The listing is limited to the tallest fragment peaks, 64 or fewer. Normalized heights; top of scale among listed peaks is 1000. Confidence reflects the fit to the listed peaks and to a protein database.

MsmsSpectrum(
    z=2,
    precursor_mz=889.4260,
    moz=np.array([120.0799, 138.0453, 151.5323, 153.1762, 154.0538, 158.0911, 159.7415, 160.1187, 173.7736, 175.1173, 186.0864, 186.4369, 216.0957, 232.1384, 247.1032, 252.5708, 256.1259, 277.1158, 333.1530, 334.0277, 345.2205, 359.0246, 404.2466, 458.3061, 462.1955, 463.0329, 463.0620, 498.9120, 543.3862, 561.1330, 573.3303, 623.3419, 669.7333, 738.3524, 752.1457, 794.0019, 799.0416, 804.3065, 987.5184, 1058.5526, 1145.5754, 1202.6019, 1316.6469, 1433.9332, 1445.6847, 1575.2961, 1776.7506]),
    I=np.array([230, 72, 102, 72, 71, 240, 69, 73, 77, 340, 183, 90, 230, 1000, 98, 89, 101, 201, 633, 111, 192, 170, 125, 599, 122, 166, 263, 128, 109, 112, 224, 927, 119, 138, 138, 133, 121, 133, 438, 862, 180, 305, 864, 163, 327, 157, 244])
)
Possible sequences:
1. NAFENGSASNNVDLIGR: secure
Mass error: -0.9 ppm
Intensity explained: 62%
Cleavages seen: 12 of 16
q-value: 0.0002
Measured neutral mass: 1776.837 Da
Marked peaks: y1 (175.12), y2 (232.14), y3 (345.22), y4 (458.31), y5 (573.33), y9 (987.52), y10 (1058.55), y11 (1145.58), y12 (1202.60), y13 (1316.65), y14 (1445.68), b2 (186.09), b3 (333.15), b4 (462.20), a2 (158.09), GSA internal (216.10), FE internal (277.12), immonium F (120.08)

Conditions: The sample was sourced from Arabidopsis thaliana. The sample: strain: Col-0; extract: anti-YFP co-immunoprecipitate. Proteins were cut into peptides with trypsin. Instrument used: Q Exactive. The peak lists were processed by MaxQuant, which moves fragments of known charge to their 1+ m/z.